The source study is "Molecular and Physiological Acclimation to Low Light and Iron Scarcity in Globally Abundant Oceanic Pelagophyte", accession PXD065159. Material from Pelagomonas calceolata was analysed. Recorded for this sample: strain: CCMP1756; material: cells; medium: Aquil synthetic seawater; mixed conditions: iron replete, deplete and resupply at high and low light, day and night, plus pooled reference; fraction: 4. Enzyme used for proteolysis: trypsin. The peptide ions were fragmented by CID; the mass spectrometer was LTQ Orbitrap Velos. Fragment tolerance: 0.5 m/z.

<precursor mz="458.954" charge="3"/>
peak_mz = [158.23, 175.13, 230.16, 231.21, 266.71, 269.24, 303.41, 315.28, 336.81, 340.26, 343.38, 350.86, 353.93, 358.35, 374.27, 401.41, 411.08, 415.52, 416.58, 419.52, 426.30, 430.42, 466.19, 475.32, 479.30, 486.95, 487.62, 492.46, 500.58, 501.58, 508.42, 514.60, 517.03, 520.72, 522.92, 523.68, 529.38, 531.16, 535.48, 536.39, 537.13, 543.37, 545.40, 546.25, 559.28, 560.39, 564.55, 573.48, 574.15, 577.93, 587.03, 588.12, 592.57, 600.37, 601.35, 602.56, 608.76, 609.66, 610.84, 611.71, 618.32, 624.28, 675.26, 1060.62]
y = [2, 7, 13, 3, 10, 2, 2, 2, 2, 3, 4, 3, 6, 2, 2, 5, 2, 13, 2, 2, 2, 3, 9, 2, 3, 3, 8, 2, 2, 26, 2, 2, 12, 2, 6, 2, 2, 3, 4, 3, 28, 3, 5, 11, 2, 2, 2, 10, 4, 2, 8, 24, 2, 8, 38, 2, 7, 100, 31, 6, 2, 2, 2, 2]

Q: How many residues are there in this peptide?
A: It has 8 residues.

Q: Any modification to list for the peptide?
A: Yes. Modification entry: a TMT 6/10/11-plex tag on the N-terminus and a TMT 6/10/11-plex tag on K2.

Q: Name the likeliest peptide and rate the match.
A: (tmt)-IK(tmt)ETAAQR 99%

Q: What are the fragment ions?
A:
b7^2: 601.35
b6^2: 537.13
b5^2: 501.58
b3^2: 415.52
y7^2: 517.03
y5: 546.25
b4^2: 466.19
y1: 175.13
b1: 343.38
b2^2: 350.86
a1: 315.28
y6: 675.26

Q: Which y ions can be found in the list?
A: y1, y5, y6 and y7.

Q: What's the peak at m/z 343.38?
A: m/z 343.38 is due to b1, that is, the first residue (I), charge 1+.

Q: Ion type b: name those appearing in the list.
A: b1, b2, b3, b4, b5, b6 and b7.